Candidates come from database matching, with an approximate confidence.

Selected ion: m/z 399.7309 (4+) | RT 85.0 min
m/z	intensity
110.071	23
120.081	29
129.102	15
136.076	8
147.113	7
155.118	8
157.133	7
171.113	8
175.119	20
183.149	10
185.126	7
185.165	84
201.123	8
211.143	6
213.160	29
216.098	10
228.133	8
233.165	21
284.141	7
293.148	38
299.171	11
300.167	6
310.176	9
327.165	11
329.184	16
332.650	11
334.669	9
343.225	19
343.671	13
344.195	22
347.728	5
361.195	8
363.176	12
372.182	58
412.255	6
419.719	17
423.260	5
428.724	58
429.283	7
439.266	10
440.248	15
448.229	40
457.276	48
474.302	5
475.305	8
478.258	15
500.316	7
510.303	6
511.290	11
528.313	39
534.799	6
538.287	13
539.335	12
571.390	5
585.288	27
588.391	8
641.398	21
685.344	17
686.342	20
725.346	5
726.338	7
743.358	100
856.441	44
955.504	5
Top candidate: KTNLALVIGTHSWR [very high, 99%]
Matched intensity: 80%
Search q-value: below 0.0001
Neutral mass: 1594.894 Da
Order not fixed by the main ion series: K1-N3
Identified fragments: 110.071 [imm. H] | 157.133 [int. LA-CO] | 171.113 [int. IG] | 175.119 [y1] | 185.126 [int. LA] | 185.165 [int. LV-CO] | 213.160 [int. LV] | 216.098 [int. TN] | 228.133 [int. NL] | 284.141 [y4-H2O++] | 293.148 [y4++] | 299.171 [int. NLA] | 327.165 [b3-NH3] | 329.184 [int. TNL] | 334.669 [y5-H2O++] | 343.671 [y5++] | 344.195 [b3] | 361.195 [y2] | 363.176 [y6-H2O++] | 372.182 [y6++] | 412.255 [int. NLAL] | 419.719 [y7-H2O++] | 428.724 [y7++] | 429.283 [a4] | 439.266 [b4-H2O] | 440.248 [b4-NH3] | 448.229 [y3] | 457.276 [b4] | 478.258 [y8++] | 500.316 [a5] | 510.303 [b5-H2O] | 511.290 [b5-NH3] | 528.313 [b5] | 534.799 [y9++] | 585.288 [y4] | 641.398 [b6] | 686.342 [y5] | 725.346 [y6-H2O] | 726.338 [y6-NH3] | 743.358 [y6] | 856.441 [y7] | 955.504 [y8]

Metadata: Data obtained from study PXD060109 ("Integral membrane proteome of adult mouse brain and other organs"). The specimen is from Mus musculus. Recorded for this sample: genotype: wild type; material: forebrain; extract: integral membrane fraction (carbonate-extracted); time: adult. The peptides come from proteins digested with trypsin.